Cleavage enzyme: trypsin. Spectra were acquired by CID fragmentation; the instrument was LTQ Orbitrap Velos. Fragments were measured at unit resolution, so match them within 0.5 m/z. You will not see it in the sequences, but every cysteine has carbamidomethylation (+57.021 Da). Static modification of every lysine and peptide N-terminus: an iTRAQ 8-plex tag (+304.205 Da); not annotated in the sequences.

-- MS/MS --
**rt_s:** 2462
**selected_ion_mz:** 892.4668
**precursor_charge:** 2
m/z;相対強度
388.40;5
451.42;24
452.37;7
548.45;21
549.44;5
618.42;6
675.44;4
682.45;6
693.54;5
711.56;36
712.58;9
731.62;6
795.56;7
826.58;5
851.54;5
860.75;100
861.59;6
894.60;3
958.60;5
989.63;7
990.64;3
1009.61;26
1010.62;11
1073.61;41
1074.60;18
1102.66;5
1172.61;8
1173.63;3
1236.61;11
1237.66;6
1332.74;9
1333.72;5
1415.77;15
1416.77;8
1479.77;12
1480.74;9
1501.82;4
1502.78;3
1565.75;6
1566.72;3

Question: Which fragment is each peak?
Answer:
mz,ion
451.42,y1 +K
548.45,y2 +P
711.56,y3 +Y
826.58,y4 +D
989.63,y5 +Y
1102.66,y6 +L
1332.74,y8 +TE
452.37,b1 +M(ox)
682.45,b3 +TE
795.56,b4 +L
958.60,b5 +Y
1073.61,b6 +D
1236.61,b7 +Y
1333.72,b8 +P
693.54,y3-H2O
549.44,y2 13C
712.58,y3 13C
990.64,y5 13C
1074.60,b6 13C
1237.66,b7 13C

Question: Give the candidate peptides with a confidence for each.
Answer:
* M(ox)TELYDYPK - 0.90

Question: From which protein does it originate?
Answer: Prolyl endopeptidase (Prep, O70196, Rattus norvegicus), residues 67 to 75.

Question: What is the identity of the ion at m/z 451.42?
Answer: m/z 451.42: y1, the last residue (K), charge 1+.